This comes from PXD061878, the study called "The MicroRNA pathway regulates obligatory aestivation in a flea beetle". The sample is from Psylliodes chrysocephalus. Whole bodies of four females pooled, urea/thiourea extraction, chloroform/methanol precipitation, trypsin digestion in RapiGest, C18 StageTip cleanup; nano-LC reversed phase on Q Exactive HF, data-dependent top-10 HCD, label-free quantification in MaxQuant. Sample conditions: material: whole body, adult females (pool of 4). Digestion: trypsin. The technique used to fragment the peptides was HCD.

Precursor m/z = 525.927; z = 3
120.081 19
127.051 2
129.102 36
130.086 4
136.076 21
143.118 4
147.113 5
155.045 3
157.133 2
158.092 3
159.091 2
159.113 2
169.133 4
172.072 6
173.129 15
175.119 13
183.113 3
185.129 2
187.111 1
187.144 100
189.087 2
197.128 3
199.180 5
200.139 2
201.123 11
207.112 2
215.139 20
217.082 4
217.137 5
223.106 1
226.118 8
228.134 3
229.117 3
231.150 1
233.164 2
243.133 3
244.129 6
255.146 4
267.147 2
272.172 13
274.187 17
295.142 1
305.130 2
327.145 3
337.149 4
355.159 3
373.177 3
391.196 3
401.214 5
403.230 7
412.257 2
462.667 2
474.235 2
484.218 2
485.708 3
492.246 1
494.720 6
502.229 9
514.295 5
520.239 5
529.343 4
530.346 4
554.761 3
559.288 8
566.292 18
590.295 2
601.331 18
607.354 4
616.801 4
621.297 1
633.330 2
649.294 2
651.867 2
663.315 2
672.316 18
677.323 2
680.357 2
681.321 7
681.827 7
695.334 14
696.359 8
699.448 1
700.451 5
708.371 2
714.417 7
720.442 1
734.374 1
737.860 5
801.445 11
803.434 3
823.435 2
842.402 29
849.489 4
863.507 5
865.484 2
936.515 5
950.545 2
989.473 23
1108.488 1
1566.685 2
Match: TLEDKFFEYEVR
Probability: 0.99
Chemical formula: C73H106N16O23 | Theoretical neutral mass: 1574.7617 Da | Explained intensity: 56% | Bonds covered: 11 of 11 | Source protein: Uncharacterized protein (PSYICH_LOCUS2717, A0A9P0CF01) | Protein positions: 152-163 | Protein's organism: Psylliodes chrysocephalus | Observed mass: 1574.759 Da
Peak assignments: 120.081 [imm(F)]; 136.076 [imm(Y)]; 158.092 [y1-NH3]; 175.119 [y1]; 187.144 [a2]; 197.128 [b2-H2O]; 201.123 [internal EV-CO]; 215.139 [b2]; 229.117 [internal EV]; 243.133 [internal LE]; 244.129 [internal DK]; 267.147 [internal FF-CO]; 274.187 [y2]; 295.142 [internal FF]; 391.196 [internal DKF]; 403.230 [y3]; 492.246 [y11+++]; 520.239 [internal EDKF]; 559.288 [y8++]; 566.292 [y4]; 616.801 [y9++]; 672.316 [y10-H2O++]; 677.323 [y5-H2O]; 681.321 [y10++]; 681.827 [y10++ iso1]; 695.334 [y5]; 734.374 [b6]; 737.860 [y11++]; 842.402 [y6]; 989.473 [y7]